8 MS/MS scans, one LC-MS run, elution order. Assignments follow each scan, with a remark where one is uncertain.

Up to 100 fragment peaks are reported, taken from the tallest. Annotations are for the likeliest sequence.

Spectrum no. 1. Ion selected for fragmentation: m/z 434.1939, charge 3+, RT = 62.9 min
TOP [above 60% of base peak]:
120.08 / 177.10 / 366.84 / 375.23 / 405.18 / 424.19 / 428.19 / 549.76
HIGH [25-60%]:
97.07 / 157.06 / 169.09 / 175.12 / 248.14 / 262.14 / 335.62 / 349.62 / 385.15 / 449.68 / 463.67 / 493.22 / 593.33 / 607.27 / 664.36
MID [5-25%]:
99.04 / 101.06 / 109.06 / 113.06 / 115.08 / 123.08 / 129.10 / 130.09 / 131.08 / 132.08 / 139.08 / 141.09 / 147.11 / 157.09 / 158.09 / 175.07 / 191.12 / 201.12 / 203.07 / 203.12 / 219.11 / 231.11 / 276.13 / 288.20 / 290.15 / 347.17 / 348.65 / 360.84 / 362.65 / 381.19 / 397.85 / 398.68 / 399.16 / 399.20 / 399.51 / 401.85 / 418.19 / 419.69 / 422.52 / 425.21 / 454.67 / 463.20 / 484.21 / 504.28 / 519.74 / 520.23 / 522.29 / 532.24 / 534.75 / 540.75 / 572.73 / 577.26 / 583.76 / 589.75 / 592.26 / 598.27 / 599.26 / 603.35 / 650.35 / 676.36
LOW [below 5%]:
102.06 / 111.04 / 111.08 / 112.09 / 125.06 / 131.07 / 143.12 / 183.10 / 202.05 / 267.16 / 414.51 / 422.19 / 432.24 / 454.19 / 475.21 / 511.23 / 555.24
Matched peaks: 102.06 (immonium E) | 112.09 (immonium R-NH3) | 158.09 (y1-NH3+) | 175.07 (a2+) | 175.12 (y1+) | 203.07 (b2+) | 288.20 (y2+) | 366.84 (y9+++) | 375.23 (y3+) | 405.18 (y10+++) | 428.19 (p-H2O+++) | 484.21 (y8-H2O++) | 493.22 (y8++) | 504.28 (y4+) | 540.75 (y9-H2O++) | 549.76 (y9++) | 598.27 (y10-H2O++) | 603.35 (y5+) | 607.27 (y10++)
Rank 1: SDLESQVESLR with a calcium ion in place of two protons (+37.947 Da) (unlocalised)
Confidence: 0.90
Lower-ranked matches: none found
Taxon: Homo sapiens; Measured neutral mass: 1299.560 Da

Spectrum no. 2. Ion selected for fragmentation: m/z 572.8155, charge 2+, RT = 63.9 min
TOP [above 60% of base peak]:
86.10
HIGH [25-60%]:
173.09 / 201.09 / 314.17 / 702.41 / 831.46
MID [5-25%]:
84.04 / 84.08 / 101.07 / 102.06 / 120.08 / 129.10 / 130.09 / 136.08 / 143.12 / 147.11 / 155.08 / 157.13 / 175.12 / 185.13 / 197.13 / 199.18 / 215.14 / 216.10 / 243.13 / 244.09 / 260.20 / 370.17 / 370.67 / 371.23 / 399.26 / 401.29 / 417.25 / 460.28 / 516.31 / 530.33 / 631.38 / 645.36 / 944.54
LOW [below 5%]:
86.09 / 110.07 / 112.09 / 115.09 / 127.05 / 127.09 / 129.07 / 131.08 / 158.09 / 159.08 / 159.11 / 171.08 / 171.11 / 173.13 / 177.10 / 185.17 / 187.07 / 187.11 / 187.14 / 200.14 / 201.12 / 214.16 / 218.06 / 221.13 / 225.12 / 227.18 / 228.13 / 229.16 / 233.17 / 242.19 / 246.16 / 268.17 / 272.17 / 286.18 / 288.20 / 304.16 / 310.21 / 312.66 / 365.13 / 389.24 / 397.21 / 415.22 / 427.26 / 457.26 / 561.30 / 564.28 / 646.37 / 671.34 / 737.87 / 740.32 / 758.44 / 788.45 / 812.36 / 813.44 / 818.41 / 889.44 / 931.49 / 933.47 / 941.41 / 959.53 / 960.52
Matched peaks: 84.04 (immonium E-H2O) | 86.10 (immonium L/I) | 102.06 (immonium E) | 112.09 (immonium R-NH3) | 158.09 (y1-NH3+) | 173.09 (a2+) | 175.12 (y1+) | 187.14 (internal TL-CO) | 197.13 (internal TL-H2O) | 199.18 (internal LL-CO) | 201.09 (b2+) | 215.14 (internal TL) | 225.12 (internal EL-H2O) | 227.18 (internal LL) | 243.13 (internal EL) | 286.18 (a3+) | 304.16 (y2+) | 314.17 (b3+) | 399.26 (internal ATLL) | 415.22 (internal LEAT) | 417.25 (y3+) | 530.33 (y4+) | 631.38 (y5+) | 702.41 (y6+) | 813.44 (y7-H2O+) | 831.46 (y7+) | 944.54 (y8+)
Rank 1: AELEATLLER
Confidence: 0.99
Lower-ranked matches: none found
Chemical formula: C49H85N13O18; Precursor error: +2.5 ppm; Taxon: Homo sapiens; Measured neutral mass: 1143.616 Da; Peptide ends: one end was not made by the enzyme; Order not shown by the fragments: A1-E2

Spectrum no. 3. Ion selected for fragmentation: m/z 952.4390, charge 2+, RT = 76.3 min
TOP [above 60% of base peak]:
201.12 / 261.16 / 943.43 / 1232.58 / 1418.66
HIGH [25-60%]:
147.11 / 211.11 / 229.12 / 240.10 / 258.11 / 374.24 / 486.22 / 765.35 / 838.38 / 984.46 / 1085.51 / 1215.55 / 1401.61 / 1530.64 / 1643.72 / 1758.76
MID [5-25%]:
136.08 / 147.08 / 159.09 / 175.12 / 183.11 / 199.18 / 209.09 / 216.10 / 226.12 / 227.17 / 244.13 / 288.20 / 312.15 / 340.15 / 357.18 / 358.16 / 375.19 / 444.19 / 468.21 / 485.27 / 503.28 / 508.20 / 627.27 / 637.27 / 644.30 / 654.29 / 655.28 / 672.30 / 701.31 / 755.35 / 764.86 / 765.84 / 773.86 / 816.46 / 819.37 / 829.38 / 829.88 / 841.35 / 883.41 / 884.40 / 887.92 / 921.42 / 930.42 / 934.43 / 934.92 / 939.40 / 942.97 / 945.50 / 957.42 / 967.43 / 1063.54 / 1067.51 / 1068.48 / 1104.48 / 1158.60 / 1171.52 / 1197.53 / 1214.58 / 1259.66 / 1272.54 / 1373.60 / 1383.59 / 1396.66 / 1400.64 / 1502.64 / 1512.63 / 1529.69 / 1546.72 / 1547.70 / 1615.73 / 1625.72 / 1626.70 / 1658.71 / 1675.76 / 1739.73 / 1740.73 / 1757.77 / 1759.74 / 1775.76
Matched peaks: 147.11 (y1+) | 159.09 (immonium W) | 201.12 (a2+) | 211.11 (b2-H2O+) | 229.12 (b2+) | 240.10 (internal EQ-H2O) | 244.13 (y2-NH3+) | 258.11 (internal EQ) | 261.16 (y2+) | 340.15 (b3-H2O+) | 357.18 (internal VEQ) | 358.16 (b3+) | 374.24 (y3+) | 444.19 (internal EQW) | 468.21 (b4-H2O+) | 485.27 (y4-H2O+) | 486.22 (b4+) | 503.28 (y4+) | 508.20 (internal E[Cation:Na]ELN) | 637.27 (y5-NH3+) | 644.30 (a5+) | 654.29 (b5-H2O+) | 655.28 (b5-NH3+) | 672.30 (b5+) | 755.35 (y6+) | 764.86 (y12-H2O++) | 765.35 (y12-NH3++) | 773.86 (y12++) | 819.37 (b6+) | 829.38 (y13-H2O++) | 829.88 (y13-NH3++) | 838.38 (y13++) | 883.41 (y7+) | 887.92 (y14++) | 943.43 (p-H2O++) | 967.43 (y8-NH3+) | 984.46 (y8+) | 1067.51 (y9-H2O+) | 1068.48 (y9-NH3+) | 1085.51 (y9+) | 1214.58 (y10-H2O+) | 1215.55 (y10-NH3+) | 1232.58 (y10+) | 1383.59 (b11-H2O+) | 1400.64 (y11-H2O+) | 1418.66 (y11+) | 1502.64 (a12+) | 1512.63 (b12-H2O+) | 1529.69 (y12-NH3+) | 1530.64 (b12+) | 1546.72 (y12+) | 1615.73 (a13+) | 1625.72 (b13-H2O+) | 1626.70 (b13-NH3+) | 1643.72 (b13+) | 1658.71 (y13-NH3+) | 1675.76 (y13+) | 1739.73 (b14-H2O+) | 1740.73 (b14-NH3+) | 1757.77 (b14+) | 1758.76 (b14+ M+1)
Rank 1: EVEQWFTTQTEELNK, carrying a sodium ion in place of a proton (+21.982 Da) at an undetermined site
Confidence: 0.90
Lower-ranked matches: none found
Taxon: Homo sapiens; Measured neutral mass: 1902.863 Da

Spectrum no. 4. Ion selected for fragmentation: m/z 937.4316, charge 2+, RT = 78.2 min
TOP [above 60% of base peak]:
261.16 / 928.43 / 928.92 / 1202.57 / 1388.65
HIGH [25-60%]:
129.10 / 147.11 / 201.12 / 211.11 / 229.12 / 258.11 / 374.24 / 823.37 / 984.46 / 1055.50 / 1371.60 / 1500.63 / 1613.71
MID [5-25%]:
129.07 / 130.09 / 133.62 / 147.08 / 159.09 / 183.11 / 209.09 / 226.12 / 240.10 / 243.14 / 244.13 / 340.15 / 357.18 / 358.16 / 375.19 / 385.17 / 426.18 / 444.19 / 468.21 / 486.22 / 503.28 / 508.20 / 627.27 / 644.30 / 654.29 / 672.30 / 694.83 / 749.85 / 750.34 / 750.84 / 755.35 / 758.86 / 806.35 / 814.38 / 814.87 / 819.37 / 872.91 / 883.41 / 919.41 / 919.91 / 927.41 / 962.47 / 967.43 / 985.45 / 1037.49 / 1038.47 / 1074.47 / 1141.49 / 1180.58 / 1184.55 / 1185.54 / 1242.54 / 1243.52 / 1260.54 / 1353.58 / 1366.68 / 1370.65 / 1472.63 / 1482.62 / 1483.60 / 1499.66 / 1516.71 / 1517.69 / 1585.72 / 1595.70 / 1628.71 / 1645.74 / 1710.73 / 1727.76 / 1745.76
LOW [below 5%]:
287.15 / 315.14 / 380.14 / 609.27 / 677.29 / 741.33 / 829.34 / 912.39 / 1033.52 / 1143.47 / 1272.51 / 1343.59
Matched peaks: no ion series assigned
Rank 1: unknown
Measured neutral mass: 1872.849 Da

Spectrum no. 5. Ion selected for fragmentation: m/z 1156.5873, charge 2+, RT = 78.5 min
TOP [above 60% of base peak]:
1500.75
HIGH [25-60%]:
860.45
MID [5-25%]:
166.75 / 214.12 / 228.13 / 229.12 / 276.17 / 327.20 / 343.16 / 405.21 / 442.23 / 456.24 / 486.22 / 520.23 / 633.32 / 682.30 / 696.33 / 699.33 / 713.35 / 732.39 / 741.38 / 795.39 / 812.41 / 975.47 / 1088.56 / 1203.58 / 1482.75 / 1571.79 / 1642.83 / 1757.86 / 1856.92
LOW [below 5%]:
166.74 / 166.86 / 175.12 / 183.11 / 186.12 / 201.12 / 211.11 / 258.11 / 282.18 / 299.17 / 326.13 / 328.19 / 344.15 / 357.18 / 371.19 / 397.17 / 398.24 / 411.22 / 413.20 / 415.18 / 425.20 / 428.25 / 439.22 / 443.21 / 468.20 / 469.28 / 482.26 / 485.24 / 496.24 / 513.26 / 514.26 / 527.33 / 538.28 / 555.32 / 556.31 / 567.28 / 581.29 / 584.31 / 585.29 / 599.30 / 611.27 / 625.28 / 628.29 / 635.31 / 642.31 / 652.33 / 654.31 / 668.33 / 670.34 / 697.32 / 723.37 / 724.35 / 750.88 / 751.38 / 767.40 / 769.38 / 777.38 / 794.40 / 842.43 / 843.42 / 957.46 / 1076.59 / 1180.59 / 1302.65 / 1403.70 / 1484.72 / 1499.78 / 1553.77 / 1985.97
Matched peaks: 175.12 (y1+) | 183.11 (internal TV-H2O) | 186.12 (internal NV-CO) | 201.12 (internal TV) | 211.11 (b2-NH3+) | 214.12 (internal NV) | 228.13 (b2+) | 229.12 (internal VE) | 258.11 (internal DAA) | 276.17 (y2+) | 326.13 (internal EVD-H2O) | 327.20 (b3+) | 328.19 (internal VEV) | 343.16 (internal NVE) | 344.15 (internal EVD) | 357.18 (internal LN[Deamidated]Q) | 405.21 (y3+) | 413.20 (internal PTVD) | 415.18 (internal EVDA) | 428.25 (a4+) | 439.22 (b4-NH3+) | 442.23 (internal NVEV) | 443.21 (internal VEVD) | 456.24 (b4+) | 520.23 (y4+) | 538.28 (b5-NH3+) | 555.32 (b5+) | 633.32 (y5+) | 652.33 (b6-H2O+) | 670.34 (b6+) | 723.37 (b7-H2O+) | 724.35 (b7-NH3+) | 732.39 (y6+) | 741.38 (b7+) | 750.88 (y13++) | 751.38 (y13++ M+1) | 794.40 (b8-H2O+) | 795.39 (b8-NH3+) | 812.41 (b8+) | 842.43 (y7-H2O+) | 843.42 (y7-NH3+) | 860.45 (y7+) | 957.46 (y8-H2O+) | 975.47 (y8+) | 1088.56 (y9+) | 1203.58 (y10+) | 1302.65 (y11+) | 1403.70 (y12+) | 1482.75 (y13-H2O+) | 1500.75 (y13+) | 1553.77 (y14-H2O+) | 1571.79 (y14+) | 1642.83 (y15+) | 1757.86 (y16+) | 1856.92 (y17+) | 1985.97 (y18+)
Rank 1: LNVEVDAAPTVDLN[Deamidated]QVLN[Deamidated]ETR
Confidence: 0.99
Lower-ranked matches: none found
Chemical formula: C98H162N26O38; Precursor error: +2.5 ppm; Taxon: Homo sapiens; Measured neutral mass: 2311.160 Da; Order not shown by the fragments: L1-N2

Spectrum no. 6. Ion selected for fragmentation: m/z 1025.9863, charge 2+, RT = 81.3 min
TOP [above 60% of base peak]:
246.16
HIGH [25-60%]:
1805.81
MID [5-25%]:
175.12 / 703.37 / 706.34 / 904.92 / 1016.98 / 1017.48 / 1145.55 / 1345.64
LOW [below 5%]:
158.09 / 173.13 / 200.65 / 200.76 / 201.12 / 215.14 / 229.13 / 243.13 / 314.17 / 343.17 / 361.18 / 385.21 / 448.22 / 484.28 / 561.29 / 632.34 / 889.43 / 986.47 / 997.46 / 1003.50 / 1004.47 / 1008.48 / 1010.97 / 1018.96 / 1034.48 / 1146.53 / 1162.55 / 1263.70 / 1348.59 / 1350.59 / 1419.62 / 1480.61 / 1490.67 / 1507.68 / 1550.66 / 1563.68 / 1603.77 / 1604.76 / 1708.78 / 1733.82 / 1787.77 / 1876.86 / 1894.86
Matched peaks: 158.09 (y1-NH3+) | 173.13 (internal LS-CO) | 175.12 (y1+) | 201.12 (internal LS) | 215.14 (a2+) | 229.13 (y2-NH3+) | 243.13 (b2+) | 246.16 (y2+) | 314.17 (b3+) | 343.17 (y3-H2O+) | 361.18 (y3+) | 385.21 (b4+) | 448.22 (y4+) | 484.28 (b5+) | 561.29 (y5+) | 632.34 (y6+) | 703.37 (y7+) | 706.34 (b7+) | 889.43 (y9+) | 904.92 (y18++) | 1016.98 (p-H2O++) | 1017.48 (p-H2O++ M+1) | 1034.48 (b10+) | 1145.55 (y11+) | 1162.55 (b11+) | 1345.64 (y13+) | 1348.59 (b13+) | 1419.62 (b14+) | 1490.67 (b15+) | 1550.66 (y15-NH3+) | 1603.77 (b16+) | 1805.81 (b18+) | 1876.86 (b19+)
Rank 1: LEAAVAEAEQQGEAALSDAR with a sodium ion in place of a proton (+21.982 Da) (unlocalised)
Confidence: 0.90
Lower-ranked matches: none found
Taxon: Homo sapiens; Measured neutral mass: 2049.958 Da

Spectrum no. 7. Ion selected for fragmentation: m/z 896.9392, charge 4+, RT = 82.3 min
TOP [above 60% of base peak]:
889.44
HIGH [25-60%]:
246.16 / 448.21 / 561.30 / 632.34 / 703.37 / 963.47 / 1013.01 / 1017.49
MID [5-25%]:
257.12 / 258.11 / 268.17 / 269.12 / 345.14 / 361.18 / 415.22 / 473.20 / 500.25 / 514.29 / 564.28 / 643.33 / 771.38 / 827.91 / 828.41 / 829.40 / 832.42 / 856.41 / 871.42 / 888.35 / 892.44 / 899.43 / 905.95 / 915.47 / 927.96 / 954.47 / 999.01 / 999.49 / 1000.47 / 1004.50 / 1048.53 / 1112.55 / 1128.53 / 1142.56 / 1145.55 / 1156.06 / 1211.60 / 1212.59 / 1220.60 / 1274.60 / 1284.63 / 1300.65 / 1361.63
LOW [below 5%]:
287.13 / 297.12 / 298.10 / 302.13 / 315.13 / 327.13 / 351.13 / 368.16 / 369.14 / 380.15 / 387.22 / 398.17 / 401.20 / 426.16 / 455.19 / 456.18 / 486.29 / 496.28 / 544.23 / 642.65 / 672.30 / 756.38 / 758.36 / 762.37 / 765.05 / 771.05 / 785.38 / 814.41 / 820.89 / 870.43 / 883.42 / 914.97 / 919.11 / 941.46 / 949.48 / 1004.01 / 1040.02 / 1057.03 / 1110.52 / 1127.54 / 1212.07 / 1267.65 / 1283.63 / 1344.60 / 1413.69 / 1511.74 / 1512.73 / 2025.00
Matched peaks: 398.17 (b4-H2O+) | 632.34 (y5+) | 703.37 (y6+) | 785.38 (b23+++) | 814.41 (y7-H2O+) | 832.42 (y7+) | 892.44 (y17++) | 1156.06 (y22-H2O++) | 1211.60 (y11-NH3+)
Rank 1: AQESRSVHVGDSNVKGM[Oxidation]MGPGVNPTTPEAEENLK with an M+3 precursor
Confidence: 0.40
Lower-ranked matches: none found
Measured neutral mass: 3583.728 Da (M+3 peak)

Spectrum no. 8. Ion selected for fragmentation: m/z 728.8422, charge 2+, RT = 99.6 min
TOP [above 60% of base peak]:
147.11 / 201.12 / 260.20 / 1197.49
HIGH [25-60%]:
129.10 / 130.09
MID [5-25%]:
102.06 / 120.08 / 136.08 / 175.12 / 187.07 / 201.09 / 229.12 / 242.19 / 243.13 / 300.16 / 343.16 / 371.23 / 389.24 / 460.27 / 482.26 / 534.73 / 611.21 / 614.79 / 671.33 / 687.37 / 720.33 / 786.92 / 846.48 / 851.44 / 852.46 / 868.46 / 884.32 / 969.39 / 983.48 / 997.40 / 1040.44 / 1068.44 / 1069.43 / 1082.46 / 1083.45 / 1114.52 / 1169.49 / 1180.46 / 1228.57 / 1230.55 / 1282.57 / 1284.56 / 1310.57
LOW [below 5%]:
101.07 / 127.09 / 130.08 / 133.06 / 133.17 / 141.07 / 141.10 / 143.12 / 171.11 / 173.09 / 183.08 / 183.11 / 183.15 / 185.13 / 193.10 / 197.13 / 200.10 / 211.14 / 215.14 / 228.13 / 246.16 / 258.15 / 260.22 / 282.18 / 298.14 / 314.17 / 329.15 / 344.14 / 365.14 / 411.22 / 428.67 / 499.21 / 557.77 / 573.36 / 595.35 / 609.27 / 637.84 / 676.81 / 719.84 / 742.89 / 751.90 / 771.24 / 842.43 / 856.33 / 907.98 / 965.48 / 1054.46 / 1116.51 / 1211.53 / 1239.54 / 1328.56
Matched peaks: 102.06 (immonium E) | 129.10 (y1-H2O+) | 130.09 (y1-NH3+) | 147.11 (y1+) | 173.09 (internal AE-CO) | 183.08 (internal AE-H2O) | 185.13 (internal IA) | 201.09 (internal AE) | 201.12 (a2+) | 215.14 (internal EI-CO) | 228.13 (internal LN) | 229.12 (b2+) | 242.19 (y2-H2O+) | 243.13 (internal EI) | 260.20 (y2+) | 314.17 (internal IAE) | 343.16 (b3+) | 371.23 (y3-H2O+) | 389.24 (y3+) | 460.27 (y4+) | 557.77 (y9++) | 573.36 (y5+) | 611.21 (b5+) | 614.79 (y10++) | 671.33 (y11++) | 719.84 (p-H2O++) | 720.33 (p-NH3++) | 771.24 (b6+) | 846.48 (y7+) | 856.33 (a7+) | 884.32 (b7+) | 965.48 (y8-H2O+) | 983.48 (y8+) | 997.40 (b8+) | 1068.44 (b9+) | 1114.52 (y9+) | 1169.49 (a10+) | 1180.46 (b10-NH3+) | 1197.49 (b10+) | 1211.53 (y10-NH3+) | 1228.57 (y10+) | 1282.57 (a11+) | 1310.57 (b11+)
Rank 1: DLNMDC[Carbamidomethyl]IIAEIK and a sodium ion in place of a proton (+21.982 Da), position not fixed by the fragments
Confidence: 0.90
Lower-ranked matches: none found
Measured neutral mass: 1455.670 Da

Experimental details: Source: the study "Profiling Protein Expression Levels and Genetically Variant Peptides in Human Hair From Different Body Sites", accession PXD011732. Taxonomy: Homo sapiens. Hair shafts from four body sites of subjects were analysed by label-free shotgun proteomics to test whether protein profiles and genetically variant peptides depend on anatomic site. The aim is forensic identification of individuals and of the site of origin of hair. The digest was prepared with trypsin. Fragmentation by HCD; spectra measured on Q Exactive.